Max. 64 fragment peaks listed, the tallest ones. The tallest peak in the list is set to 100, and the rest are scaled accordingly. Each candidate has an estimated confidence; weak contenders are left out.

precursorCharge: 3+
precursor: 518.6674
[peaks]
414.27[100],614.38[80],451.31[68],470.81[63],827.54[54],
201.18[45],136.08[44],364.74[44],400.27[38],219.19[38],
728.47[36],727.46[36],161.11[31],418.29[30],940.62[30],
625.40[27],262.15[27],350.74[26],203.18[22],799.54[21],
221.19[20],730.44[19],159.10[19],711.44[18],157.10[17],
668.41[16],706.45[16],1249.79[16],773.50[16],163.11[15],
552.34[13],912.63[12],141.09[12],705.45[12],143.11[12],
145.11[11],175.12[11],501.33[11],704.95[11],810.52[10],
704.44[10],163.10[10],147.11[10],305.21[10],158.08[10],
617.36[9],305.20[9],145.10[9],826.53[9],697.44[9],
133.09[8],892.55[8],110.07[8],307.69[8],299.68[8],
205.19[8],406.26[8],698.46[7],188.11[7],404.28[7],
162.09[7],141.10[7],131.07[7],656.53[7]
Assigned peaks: 451.31 -> y_1 +K[+304.2054], 614.38 -> y_2 +Y, 307.69 -> y_2++, 727.46 -> y_3 +I, 826.53 -> y_4 +V, 728.47 -> b_4, 364.74 -> b_4++, 827.54 -> b_5 +V, 414.27 -> b_5++, 940.62 -> b_6 +I, 470.81 -> b_6++, 552.34 -> b_7++ +Y, 299.68 -> b_3-NH3++, 711.44 -> b_4-NH3, 810.52 -> b_5-NH3, 799.54 -> a_5, 912.63 -> a_6, 136.08 -> imm(Y), 305.21 -> whole tag
Potential peptides: {"[+304.2054]-RGPLVIYK[+304.2054]": "fairly confident"}
Chemical formula: C59[13C]14H124N18[15N]2O16
Precursor mass error: -7.1 ppm
Matched intensity: 49%
Bonds covered: 4 of 7

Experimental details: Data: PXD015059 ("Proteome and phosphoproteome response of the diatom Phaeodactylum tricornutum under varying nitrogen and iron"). organism=Phaeodactylum tricornutum. Data acquired on LTQ Orbitrap Velos.